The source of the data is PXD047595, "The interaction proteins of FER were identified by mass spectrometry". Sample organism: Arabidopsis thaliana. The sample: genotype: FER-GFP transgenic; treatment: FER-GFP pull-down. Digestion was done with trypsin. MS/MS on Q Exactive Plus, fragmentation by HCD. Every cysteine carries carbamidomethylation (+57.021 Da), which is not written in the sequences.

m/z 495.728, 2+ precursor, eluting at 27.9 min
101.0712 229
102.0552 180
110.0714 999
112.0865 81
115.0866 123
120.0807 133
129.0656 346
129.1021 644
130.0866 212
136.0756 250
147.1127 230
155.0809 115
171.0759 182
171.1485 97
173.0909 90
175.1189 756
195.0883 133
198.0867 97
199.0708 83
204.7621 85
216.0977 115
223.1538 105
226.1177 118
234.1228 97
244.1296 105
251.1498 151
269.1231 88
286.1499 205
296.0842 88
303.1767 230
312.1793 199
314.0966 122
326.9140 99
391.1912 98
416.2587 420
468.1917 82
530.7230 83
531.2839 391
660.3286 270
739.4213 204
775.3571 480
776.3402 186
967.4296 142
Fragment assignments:
* 175.1189 = y1+
* 303.1767 = y2+
* 416.2587 = y3+
* 531.2839 = y4+
* 660.3286 = y5+
* 775.3571 = y6+
* 216.0977 = b2+
* 286.1499 = y2-NH3+
* 198.0867 = b2-H2O+
* 199.0708 = b2-NH3+
* 314.0966 = b3-NH3+
* 101.0712 = imm. Q
* 102.0552 = imm. E
* 112.0865 = imm. R-NH3
Candidate: TNDEDLQR [99%]
Modified residues: none | Monoisotopic mass: 989.4414 Da | Share of listed intensity explained: 40% | Bonds covered: 6 of 7 | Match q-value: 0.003 | Precursor neutral mass: 989.441 Da | Peptide ends: one end was not made by the enzyme | Order taken from the database: T1-N2